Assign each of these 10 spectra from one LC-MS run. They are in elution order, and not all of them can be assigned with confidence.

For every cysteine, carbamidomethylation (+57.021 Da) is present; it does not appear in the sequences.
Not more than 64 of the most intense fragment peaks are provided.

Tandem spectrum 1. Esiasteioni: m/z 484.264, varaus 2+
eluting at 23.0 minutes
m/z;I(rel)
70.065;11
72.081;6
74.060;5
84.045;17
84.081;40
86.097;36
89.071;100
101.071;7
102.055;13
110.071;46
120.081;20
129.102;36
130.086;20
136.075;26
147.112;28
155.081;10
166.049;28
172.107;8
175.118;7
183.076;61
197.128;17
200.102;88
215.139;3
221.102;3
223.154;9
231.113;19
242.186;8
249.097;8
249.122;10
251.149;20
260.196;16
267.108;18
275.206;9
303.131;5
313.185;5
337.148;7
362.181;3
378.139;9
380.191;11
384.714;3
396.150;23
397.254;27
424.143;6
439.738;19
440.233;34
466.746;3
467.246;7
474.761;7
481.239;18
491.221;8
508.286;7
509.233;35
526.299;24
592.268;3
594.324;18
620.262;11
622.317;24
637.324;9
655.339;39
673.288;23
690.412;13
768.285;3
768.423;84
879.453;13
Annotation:
- 200.102: b2+
- 768.423: y6+
- 183.076: b2-NH3+
- 110.071: Imm-H
- 84.081: Imm-K-NH3
- 655.339: y5+
- 129.102: y1-H2O+
- 86.097: Imm-L/I
- 509.233: int(LEEH)
- 440.233: y7-NH3++
- 147.112: y1+
- 397.254: y3+
- 526.299: y4+
- 396.150: int(EEH)
- 251.149: int(HL)
- 130.086: y1-NH3+
- 439.738: y7-H2O++
- 267.108: int(EH)
- 84.045: Imm-E-H2O
- 260.196: y2+
- 102.055: Imm-E
- 879.453: y7-NH3+
- 380.191: int(EHL)
- 223.154: int(HL-CO)
- 378.139: int(EEH-H2O)
- 637.324: y5-H2O+
- 242.186: y2-H2O+
- 172.107: a2+
- 249.097: int(EH-H2O)
- 508.286: y4-H2O+
- 101.071: Imm-Q
- 313.185: b3+
- 362.181: int(EHL-H2O)
- 384.714: y6++
Leading candidate: AQLEEHLK (99%)
Formula: C42H70N12O14 | Bond coverage: 6 of 7 | Organism: Mytilus edulis | Residues whose order the peaks leave open: A1-Q2

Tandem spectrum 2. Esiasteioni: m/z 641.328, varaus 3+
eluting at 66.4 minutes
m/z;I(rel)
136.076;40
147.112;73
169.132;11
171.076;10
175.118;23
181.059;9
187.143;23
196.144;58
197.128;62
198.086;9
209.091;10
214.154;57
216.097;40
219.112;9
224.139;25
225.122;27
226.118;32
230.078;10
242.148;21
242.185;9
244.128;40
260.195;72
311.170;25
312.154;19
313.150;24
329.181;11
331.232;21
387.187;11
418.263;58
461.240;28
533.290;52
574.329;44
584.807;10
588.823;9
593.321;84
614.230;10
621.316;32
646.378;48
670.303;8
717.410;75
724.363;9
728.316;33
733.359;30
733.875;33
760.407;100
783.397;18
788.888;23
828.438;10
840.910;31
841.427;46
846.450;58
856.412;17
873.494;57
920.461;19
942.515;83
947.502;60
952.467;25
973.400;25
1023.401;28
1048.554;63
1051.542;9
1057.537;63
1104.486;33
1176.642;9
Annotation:
- 717.410: y7+
- 147.112: y1+
- 260.195: y2+
- 1048.554: y10+
- 947.502: y9+
- 846.450: y8+
- 418.263: y4+
- 214.154: a2+
- 533.290: y5+
- 646.378: y6+
- 244.128: int(DK)
- 216.097: int(SQ)
- 728.316: b7-H2O+
- 840.910: y16++
- 733.359: y14++
- 225.122: b2-NH3+
- 224.139: b2-H2O+
- 311.170: b3-H2O+
- 788.888: y15-NH3++
- 242.148: b2+
- 331.232: y3+
- 312.154: b3-NH3+
- 856.412: b8-H2O+
- 329.181: b3+
- 387.187: int(ALDS)
- 828.438: y8-H2O+
- 1176.642: y11+
- 588.823: y11++
- 198.086: int(SQ-H2O)
- 242.185: y2-H2O+
- 724.363: y14-H2O++
Leading candidate: QLSQSSDKTTEALDSALK (99%)
Formula: C79H136N22O33 | Bond coverage: 14 of 17 | Organism: Mytilus edulis | Residues whose order the peaks leave open: Q1-L2, S5-D7

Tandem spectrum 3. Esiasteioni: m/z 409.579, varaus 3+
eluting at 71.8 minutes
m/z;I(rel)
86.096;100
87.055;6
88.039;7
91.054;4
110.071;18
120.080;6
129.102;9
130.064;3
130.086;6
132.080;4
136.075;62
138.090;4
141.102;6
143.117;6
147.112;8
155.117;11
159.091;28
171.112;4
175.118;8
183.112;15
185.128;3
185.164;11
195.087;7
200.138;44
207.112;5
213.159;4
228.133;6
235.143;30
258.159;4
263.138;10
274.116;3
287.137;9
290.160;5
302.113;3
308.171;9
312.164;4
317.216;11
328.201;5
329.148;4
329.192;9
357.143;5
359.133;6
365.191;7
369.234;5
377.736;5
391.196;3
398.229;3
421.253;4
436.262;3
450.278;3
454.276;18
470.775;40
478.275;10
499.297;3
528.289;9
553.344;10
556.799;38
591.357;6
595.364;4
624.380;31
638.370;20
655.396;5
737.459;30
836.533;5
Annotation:
- 86.096: Imm-L/I
- 624.380: b7+
- 737.459: b8+
- 185.164: a2+
- 175.118: y1+
- 120.080: Imm-F
- 213.159: b2+
Leading candidate: VLAGSPVLAFPR (40%)

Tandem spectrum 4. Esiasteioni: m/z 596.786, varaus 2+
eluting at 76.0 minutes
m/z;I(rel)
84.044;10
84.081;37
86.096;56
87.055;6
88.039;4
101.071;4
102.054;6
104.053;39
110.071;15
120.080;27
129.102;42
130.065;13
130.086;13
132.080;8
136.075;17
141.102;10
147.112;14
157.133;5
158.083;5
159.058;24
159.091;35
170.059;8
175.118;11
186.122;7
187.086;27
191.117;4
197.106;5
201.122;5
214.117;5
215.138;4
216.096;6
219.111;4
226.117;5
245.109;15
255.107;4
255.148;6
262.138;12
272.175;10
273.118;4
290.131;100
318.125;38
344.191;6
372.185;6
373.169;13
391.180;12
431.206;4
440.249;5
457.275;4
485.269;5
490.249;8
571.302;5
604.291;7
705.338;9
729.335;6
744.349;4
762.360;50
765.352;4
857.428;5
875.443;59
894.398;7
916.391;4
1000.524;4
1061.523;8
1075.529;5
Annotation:
- 290.131: a2+
- 875.443: y8+
- 86.096: Imm-L/I
- 762.360: y7+
- 129.102: y1-H2O+
- 104.053: Imm-M
- 318.125: b2+
- 84.081: Imm-K-NH3
- 159.091: Imm-W
- 245.109: y2-NH3+
- 147.112: y1+
- 373.169: y3-H2O+
- 130.086: y1-NH3+
- 262.138: y2+
- 391.180: y3+
- 84.044: Imm-E-H2O
- 705.338: y6+
- 490.249: y4+
- 1061.523: y9+
- 186.122: int(NV-CO)
- 604.291: y5+
- 216.096: int(TN)
- 87.055: Imm-N
- 372.185: int(GTNV)
- 102.054: Imm-E
- 857.428: y8-H2O+
- 214.117: int(NV)
- 273.118: int(GTN)
- 88.039: Imm-D
- 744.349: y7-H2O+
- 255.107: int(GTN-H2O)
- 431.206: b3+
Leading candidate: MWLGTNVEDK (99%)
Formula: C52H81N13O17S | Bond coverage: 9 of 9 | Organism: Mytilus edulis | Residues whose order the peaks leave open: none

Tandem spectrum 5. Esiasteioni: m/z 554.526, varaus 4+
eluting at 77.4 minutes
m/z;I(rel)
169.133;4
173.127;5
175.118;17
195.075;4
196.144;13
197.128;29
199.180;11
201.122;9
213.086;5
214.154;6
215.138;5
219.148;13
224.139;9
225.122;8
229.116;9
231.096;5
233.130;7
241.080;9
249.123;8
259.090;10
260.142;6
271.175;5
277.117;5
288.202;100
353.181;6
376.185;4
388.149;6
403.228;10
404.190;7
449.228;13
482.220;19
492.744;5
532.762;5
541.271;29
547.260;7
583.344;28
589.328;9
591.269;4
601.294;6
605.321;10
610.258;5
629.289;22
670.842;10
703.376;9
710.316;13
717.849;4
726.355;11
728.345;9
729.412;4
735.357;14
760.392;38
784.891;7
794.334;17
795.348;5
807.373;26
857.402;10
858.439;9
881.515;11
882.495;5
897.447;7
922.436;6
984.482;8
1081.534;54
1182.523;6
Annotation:
- 288.202: y2+
- 1081.534: y10+
- 760.392: y7+
- 541.271: y10++
- 629.289: b5-H2O+
- 482.220: b4-H2O+
- 175.118: y1+
- 735.357: y13++
- 449.228: y8++
- 726.355: y13-H2O++
- 605.321: y11++
- 259.090: int(EE)
- 670.842: y12++
- 403.228: y3+
- 857.402: b15++
- 224.139: b2-H2O+
- 201.122: int(VE-CO)
- 229.116: int(VE)
- 728.345: b12++
- 241.080: int(EE-H2O)
- 703.376: y6+
- 589.328: y5+
- 249.123: int(EF-CO)
- 984.482: y9+
- 225.122: b2-NH3+
- 784.891: y14++
- 897.447: y8+
- 214.154: a2+
- 353.181: b3-H2O+
- 260.142: int(MK)
- 277.117: int(EF)
- 492.744: y9++
- 271.175: y2-NH3+
- 532.762: y10-NH3++
- 231.096: int(EE-CO)
- 376.185: int(EFV)
Leading candidate: QLEEFVEMKPSHGNSVDLR (99%)
Formula: C95H151N27O32S | Bond coverage: 14 of 18 | Organism: Mytilus edulis | Residues whose order the peaks leave open: Q1-F5

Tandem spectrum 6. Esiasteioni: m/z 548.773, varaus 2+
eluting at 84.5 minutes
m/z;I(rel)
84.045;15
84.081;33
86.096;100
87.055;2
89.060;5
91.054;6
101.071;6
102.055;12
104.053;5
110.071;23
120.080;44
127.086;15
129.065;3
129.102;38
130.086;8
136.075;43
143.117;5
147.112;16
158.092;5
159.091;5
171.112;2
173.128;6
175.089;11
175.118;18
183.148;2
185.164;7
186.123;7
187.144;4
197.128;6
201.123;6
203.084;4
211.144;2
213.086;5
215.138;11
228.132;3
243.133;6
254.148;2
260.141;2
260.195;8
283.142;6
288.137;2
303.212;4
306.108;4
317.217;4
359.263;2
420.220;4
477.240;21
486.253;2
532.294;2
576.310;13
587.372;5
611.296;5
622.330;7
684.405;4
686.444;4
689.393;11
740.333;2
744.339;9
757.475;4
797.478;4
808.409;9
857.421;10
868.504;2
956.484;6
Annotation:
- 86.096: Imm-L/I
- 129.102: y1-H2O+
- 84.081: Imm-K-NH3
- 147.112: y1+
- 84.045: Imm-E-H2O
- 102.055: Imm-E
- 130.086: y1-NH3+
- 186.123: y2-H2O+
- 104.053: Imm-M
- 611.296: y5+
- 317.217: y3+
- 486.253: b4+
- 740.333: y6+
Leading candidate: KDIEM[+15.9949]M[+15.9949]LGK (99%)
Formula: C45H81N11O16S2 | Bond coverage: 4 of 8 | Residues whose order the peaks leave open: K1-I3, L7-G8

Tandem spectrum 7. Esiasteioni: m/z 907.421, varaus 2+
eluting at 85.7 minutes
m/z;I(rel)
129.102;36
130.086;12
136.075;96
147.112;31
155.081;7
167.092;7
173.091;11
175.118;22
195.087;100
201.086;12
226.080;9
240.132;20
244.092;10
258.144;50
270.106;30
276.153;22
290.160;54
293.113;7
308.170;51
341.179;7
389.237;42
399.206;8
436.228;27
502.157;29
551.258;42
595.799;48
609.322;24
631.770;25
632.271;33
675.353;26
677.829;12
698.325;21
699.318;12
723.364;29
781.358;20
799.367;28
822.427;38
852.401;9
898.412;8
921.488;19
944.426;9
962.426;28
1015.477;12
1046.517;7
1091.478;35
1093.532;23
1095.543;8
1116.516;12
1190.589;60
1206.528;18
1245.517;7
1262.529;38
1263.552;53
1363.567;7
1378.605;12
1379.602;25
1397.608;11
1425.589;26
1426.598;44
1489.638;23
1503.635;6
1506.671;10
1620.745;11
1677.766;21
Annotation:
- 195.087: b2+
- 136.075: Imm-Y
- 290.160: b3-H2O+
- 308.170: b3+
- 258.144: y2-H2O+
- 1426.598: b12+ isotope
- 389.237: y3+
- 551.258: b5+
- 1262.529: b11+
- 129.102: y1-H2O+
- 1091.478: b9+
- 632.271: b11++ isotope
- 147.112: y1+
- 723.364: y6+
- 799.367: b7+
- 962.426: b8+
- 436.228: b4+
- 1425.589: b12+
- 631.770: b11++
- 609.322: y5+
- 1489.638: y12-NH3+
- 276.153: y2+
- 698.325: b6+
- 781.358: b7-H2O+
- 130.086: y1-NH3+
- 1378.605: y11+
- 1116.516: y9+
- 1015.477: y8+
- 1397.608: a12+
- 1506.671: y12+
- 244.092: int(QD)
- 944.426: b8-H2O+
- 852.401: y7+
- 898.412: precursor-H2O++
- 1245.517: b11-NH3+
- 293.113: int(YE)
- 167.092: a2+
Leading candidate: HGIQDFTYENGYLEK (99%)
Formula: C82H116N20O27 | Bond coverage: 13 of 14 | Residues whose order the peaks leave open: H1-G2

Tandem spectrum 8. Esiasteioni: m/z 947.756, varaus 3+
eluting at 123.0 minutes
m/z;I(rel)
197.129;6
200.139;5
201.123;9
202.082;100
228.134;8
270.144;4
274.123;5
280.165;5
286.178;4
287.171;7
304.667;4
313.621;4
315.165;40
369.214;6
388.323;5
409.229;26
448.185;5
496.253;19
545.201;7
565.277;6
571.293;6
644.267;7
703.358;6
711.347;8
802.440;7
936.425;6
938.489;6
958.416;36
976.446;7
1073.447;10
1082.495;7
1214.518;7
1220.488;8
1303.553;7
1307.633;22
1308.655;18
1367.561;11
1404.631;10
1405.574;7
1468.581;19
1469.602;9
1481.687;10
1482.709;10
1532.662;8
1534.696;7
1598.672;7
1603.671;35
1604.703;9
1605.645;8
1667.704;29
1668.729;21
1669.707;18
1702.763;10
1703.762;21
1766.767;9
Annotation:
- 202.082: b2+
- 315.165: b3+
- 958.416: y8+
- 1667.704: y14+
- 409.229: y3+
- 1703.762: y15-CH4SO+ isotope
- 1468.581: y12+
- 1367.561: y11+
- 1702.763: y15-CH4SO+
- 1073.447: y9+
- 201.123: int(LS)
- 1766.767: y15+
- 228.134: int(NI)
- 1220.488: y10+
- 1532.662: y13-CH4SO+
- 711.347: y6+
- 1303.553: y11-CH4SO+
- 287.171: a3+
- 976.446: b9+
- 1214.518: y21++
- 200.139: int(NI-CO)
- 274.123: int(CL)
- 448.185: int(SCLS)
- 286.178: int(SVV)
Leading candidate: SNIVDSCLSVVAQTFM[+15.9949]DSCSQSPHR (99%)
Formula: C115H185N35O43S3 | Bond coverage: 13 of 24 | Organism: Mytilus edulis | Residues whose order the peaks leave open: S1-N2, D5-S9, A12-Q13, S18-C19, S20-S22, P23-R25

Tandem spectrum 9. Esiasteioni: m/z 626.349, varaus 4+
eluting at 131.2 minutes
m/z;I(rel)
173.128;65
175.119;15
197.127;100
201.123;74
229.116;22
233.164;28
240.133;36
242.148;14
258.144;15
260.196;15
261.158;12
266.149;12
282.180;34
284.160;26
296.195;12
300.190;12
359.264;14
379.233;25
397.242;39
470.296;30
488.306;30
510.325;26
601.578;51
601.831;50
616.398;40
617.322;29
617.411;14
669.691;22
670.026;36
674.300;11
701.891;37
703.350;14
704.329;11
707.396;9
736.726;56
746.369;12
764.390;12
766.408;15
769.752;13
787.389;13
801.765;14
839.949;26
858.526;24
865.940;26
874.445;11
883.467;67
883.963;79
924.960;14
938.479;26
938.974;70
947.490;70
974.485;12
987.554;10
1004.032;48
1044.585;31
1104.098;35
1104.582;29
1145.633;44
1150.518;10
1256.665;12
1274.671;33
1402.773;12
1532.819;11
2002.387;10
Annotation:
- 197.127: b2+
- 883.963: y15++ isotope
- 201.123: int(SL)
- 947.490: y16++
- 938.974: y16-NH3++
- 883.467: y15++
- 173.128: int(SL-CO)
- 601.578: y21++++
- 601.831: y21++++ isotope
- 1004.032: y17++
- 1145.633: y10+
- 616.398: y5+
- 397.242: int(PVSL)
- 701.891: y12++
- 670.026: y17+++ isotope
- 240.133: int(EK-H2O)
- 1104.098: y19++
- 1274.671: y11+
- 1044.585: y9+
- 488.306: y4+
- 470.296: y4-H2O+
- 284.160: int(PVS)
- 938.479: y16-H2O++
- 510.325: int(PVSLI)
- 839.949: y14++
- 858.526: y7+
- 669.691: y17+++
- 229.116: int(EV)
- 260.196: y2+
- 258.144: int(EK)
- 766.408: y13++
- 801.765: y21+++
- 359.264: y3+
- 242.148: int(IQ)
- 296.195: b3+
- 1256.665: y11-H2O+
- 266.149: int(PVS-H2O)
- 300.190: y5-NH3++
- 1402.773: y12+
- 874.445: y15-H2O++
- 987.554: y8+
Leading candidate: VPVSLIQSFEKETGEEIKEVIK (99%)
Formula: C113H188N26O37 | Bond coverage: 18 of 21 | Residues whose order the peaks leave open: S4-L5, E16-I17, I21-K22

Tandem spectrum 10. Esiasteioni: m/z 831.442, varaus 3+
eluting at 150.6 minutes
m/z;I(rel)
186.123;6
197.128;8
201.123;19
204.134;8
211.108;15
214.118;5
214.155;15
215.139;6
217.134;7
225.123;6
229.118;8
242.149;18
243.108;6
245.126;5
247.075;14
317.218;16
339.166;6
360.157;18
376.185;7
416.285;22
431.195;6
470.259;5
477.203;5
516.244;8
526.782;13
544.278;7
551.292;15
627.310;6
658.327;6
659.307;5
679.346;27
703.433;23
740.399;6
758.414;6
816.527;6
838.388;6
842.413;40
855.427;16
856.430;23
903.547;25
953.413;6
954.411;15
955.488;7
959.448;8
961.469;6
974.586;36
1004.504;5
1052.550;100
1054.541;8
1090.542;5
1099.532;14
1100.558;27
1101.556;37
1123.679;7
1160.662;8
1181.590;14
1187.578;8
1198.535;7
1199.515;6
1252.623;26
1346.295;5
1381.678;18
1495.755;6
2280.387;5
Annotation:
- 974.586: y10+
- 903.547: y9+
- 703.433: y7+
- 416.285: y4+
- 242.149: b2+
- 317.218: y3+
- 214.155: a2+
- 959.448: b9-H2O+
- 204.134: y2+
- 1160.662: y11+
- 516.244: b5-NH3+
- 225.123: b2-NH3+
- 186.123: y2-H2O+
- 1090.542: b10+
Leading candidate: QLSFGLDESLNQWASISTVVLGK (90%)
Formula: C112H178N28O36 | Bond coverage: 9 of 22 | Organism: Mytilus edulis | Residues whose order the peaks leave open: Q1-L2, S3-L10, N11-Q12, S15-I16, S17-V19, G22-K23

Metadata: The sample material stems from Mytilus edulis. Proteolysis was carried out with trypsin. MS used: Q Exactive.